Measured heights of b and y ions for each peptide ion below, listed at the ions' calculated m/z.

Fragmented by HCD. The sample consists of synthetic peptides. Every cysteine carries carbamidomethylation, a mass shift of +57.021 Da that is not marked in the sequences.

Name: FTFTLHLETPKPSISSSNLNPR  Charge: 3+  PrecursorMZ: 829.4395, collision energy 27
-----
175.12 <3> <y(1)>
249.12 <22> <b(2)>
272.17 <11> <y(2)>
386.21 <5> <y(3)>
497.24 <8> <b(4)>
499.30 <4> <y(4)>
586.31 <78> <y(11) 2+>
610.32 <4> <b(5)>
613.34 <8> <y(5)>
650.35 <8> <y(12) 2+>
658.36 <6> <b(11) 2+>
698.88 <29> <y(13) 2+>
700.37 <12> <y(6)>
706.88 <8> <b(12) 2+>
747.38 <40> <b(6)>
749.40 <23> <y(14) 2+>
750.40 <9> <b(13) 2+>
787.41 <27> <y(7)>
806.94 <7> <b(14) 2+>
813.93 <29> <y(15) 2+>
850.46 <4> <b(15) 2+>
860.47 <22> <b(7)>
870.47 <41> <y(16) 2+>
874.44 <62> <y(8)>
939.00 <100> <y(17) 2+>
987.52 <20> <y(9)>
989.51 <27> <b(8)>
994.51 <4> <b(18) 2+>
995.54 <31> <y(18) 2+>
1046.06 <30> <y(19) 2+>
1074.55 <20> <y(10)>
1090.56 <53> <b(9)>
1108.07 <8> <b(20) 2+>
1119.60 <43> <y(20) 2+>
1170.12 <4> <y(21) 2+>
1171.61 <95> <y(11)>
1315.70 <21> <b(11)>
1396.75 <7> <y(13)>
-----

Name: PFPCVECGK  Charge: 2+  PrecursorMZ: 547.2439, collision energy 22
-----
245.13 <47> <b(2)>
364.16 <2> <y(3)>
425.18 <69> <y(7) 2+>
493.21 <1> <y(4)>
498.72 <10> <y(8) 2+>
592.28 <1> <y(5)>
752.31 <3> <y(6)>
849.36 <100> <y(7)>
996.43 <3> <y(8)>
-----

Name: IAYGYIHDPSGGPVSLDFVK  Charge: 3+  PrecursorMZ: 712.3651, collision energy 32
-----
147.11 <25> <y(1)>
185.13 <100> <b(2)>
197.13 <8> <y(3) 2+>
246.18 <20> <y(2)>
348.19 <4> <b(3)>
393.25 <30> <y(3)>
405.21 <7> <b(4)>
452.76 <27> <y(8) 2+>
481.27 <2> <y(9) 2+>
508.28 <22> <y(4)>
568.28 <7> <b(5)>
601.82 <8> <y(12) 2+>
616.29 <2> <b(12) 2+>
621.36 <13> <y(5)>
659.34 <5> <y(13) 2+>
664.82 <1> <b(13) 2+>
681.36 <2> <b(6)>
708.39 <56> <y(6)>
714.35 <1> <b(14) 2+>
727.87 <35> <y(14) 2+>
757.87 <1> <b(15) 2+>
784.41 <9> <y(15) 2+>
807.46 <13> <y(7)>
818.42 <2> <b(7)>
865.94 <4> <y(16) 2+>
894.45 <20> <y(17) 2+>
904.51 <17> <y(8)>
933.45 <11> <b(8)>
961.54 <8> <y(9)>
975.98 <43> <y(18) 2+>
1011.50 <29> <y(19) 2+>
1018.56 <13> <y(10)>
1105.59 <9> <y(11)>
1117.53 <1> <b(10)>
1174.55 <1> <b(11)>
1202.64 <87> <y(12)>
1231.57 <8> <b(12)>
1317.67 <24> <y(13)>
1454.73 <14> <y(14)>
1567.81 <1> <y(15)>
-----

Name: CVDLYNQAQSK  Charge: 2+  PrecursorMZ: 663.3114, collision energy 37
-----
147.11 <32> <y(1)>
234.14 <36> <y(2)>
260.11 <42> <b(2)>
362.20 <25> <y(3)>
375.13 <100> <b(3)>
433.24 <38> <y(4)>
488.22 <6> <b(4)>
561.30 <14> <y(5)>
675.34 <28> <y(6)>
838.41 <38> <y(7)>
951.49 <13> <y(8)>
1066.52 <35> <y(9)>
-----

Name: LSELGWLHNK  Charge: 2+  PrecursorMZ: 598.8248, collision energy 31
-----
147.11 <6> <y(1)>
201.12 <39> <b(2)>
261.16 <27> <y(2)>
330.17 <44> <b(3)>
377.70 <4> <y(6) 2+>
398.21 <39> <y(3)>
434.25 <12> <y(7) 2+>
443.25 <6> <b(4)>
498.77 <9> <y(8) 2+>
511.30 <31> <y(4)>
542.28 <31> <y(9) 2+>
686.35 <4> <b(6)>
697.38 <18> <y(5)>
754.40 <100> <y(6)>
867.48 <52> <y(7)>
936.49 <4> <b(8)>
996.53 <32> <y(8)>
1083.56 <36> <y(9)>
-----

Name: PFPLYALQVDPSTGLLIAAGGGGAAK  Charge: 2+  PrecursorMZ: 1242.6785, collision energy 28
-----
245.13 <15> <b(2)>
403.23 <7> <y(5)>
455.27 <20> <b(4)>
460.25 <7> <y(6)>
517.27 <24> <y(7)>
588.31 <25> <y(8)>
618.33 <29> <b(5)>
659.35 <38> <y(9)>
689.37 <37> <b(6)>
772.43 <19> <y(10)>
802.45 <37> <b(7)>
885.52 <10> <y(11)>
930.51 <33> <b(8)>
1029.58 <49> <b(9)>
1120.62 <34> <y(24) 2+>
1144.60 <47> <b(10)>
1156.67 <9> <y(14)>
1340.75 <100> <y(16)>
1455.78 <72> <y(17)>
1554.85 <35> <y(18)>
1682.91 <29> <y(19)>
1795.99 <10> <y(20)>
1867.03 <12> <y(21)>
-----